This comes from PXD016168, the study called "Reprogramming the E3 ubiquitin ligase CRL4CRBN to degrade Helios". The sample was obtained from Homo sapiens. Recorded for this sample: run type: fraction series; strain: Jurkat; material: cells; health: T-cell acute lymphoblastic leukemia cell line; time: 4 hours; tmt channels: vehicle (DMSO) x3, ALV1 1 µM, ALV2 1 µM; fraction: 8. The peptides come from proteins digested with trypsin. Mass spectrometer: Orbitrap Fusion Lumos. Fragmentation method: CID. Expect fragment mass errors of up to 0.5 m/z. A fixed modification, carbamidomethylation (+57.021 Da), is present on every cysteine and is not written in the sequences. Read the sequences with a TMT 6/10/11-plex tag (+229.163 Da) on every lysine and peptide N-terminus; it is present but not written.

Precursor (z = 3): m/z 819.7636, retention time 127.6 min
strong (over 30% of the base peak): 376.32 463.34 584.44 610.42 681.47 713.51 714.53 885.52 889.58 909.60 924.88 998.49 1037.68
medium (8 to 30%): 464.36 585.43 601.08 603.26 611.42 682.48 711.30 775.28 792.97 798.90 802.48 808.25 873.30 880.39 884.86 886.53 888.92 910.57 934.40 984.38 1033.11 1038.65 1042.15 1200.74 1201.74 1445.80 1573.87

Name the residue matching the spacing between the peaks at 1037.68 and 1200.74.
Observed 163.06, residue mass 163.06, matched to tyrosine (Y).

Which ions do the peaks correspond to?
376.32 (y1), 463.34 (y2), 610.42 (y3), 681.47 (y4), 885.52 (y6), 711.30 (y10^2+), 775.28 (y11^2+), 873.30 (y13^2+), 584.44 (b3), 713.51 (b4), 909.60 (b6), 1037.68 (b7), 1200.74 (b8), 601.08 (b8^2+), 888.92 (b13^2+), 924.88 (b14^2+), 998.49 (b15^2+), 464.36 (y2 iso1), 585.43 (b3 iso1), 611.42 (y3 iso1), 682.48 (y4 iso1), 714.53 (b4 iso1), 886.53 (y6 iso1), 910.57 (b6 iso1), 1038.65 (b7 iso1)

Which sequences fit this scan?
  QLIEPVQYDEQGM(ox)AFSK	99%